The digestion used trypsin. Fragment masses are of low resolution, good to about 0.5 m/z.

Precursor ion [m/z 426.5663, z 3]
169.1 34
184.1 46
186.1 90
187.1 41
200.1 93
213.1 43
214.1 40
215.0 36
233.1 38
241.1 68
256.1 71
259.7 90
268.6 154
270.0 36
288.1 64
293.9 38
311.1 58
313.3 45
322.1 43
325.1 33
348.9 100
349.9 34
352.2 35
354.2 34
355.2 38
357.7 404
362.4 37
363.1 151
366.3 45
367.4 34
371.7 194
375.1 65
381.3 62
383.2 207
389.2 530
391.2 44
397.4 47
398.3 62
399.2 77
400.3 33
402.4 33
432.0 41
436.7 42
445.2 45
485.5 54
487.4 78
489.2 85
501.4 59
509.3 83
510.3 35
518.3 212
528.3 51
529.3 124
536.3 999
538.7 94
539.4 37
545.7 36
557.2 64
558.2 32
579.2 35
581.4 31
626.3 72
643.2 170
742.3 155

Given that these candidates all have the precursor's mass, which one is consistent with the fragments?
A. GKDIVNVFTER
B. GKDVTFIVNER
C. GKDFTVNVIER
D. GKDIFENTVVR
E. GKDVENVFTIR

Answer: E
Matches among the b and y ions: 4 for A, 8 for B, 5 for C, 4 for D and 14 for E.

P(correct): 99%
Peaks accounted for: 169.1: b2-NH3, 186.1: b2, 268.6: y4++, 288.1: y2, 322.1: b6++, 363.1: b7-NH3++ or b7-H2O++, 371.7: b7++, 383.2: b4-NH3, 389.2: y3, 445.2: b8++, 489.2: y8++, 518.3: y4-H2O, 529.3: b5, 536.3: y4, 643.2: b6, 742.3: b7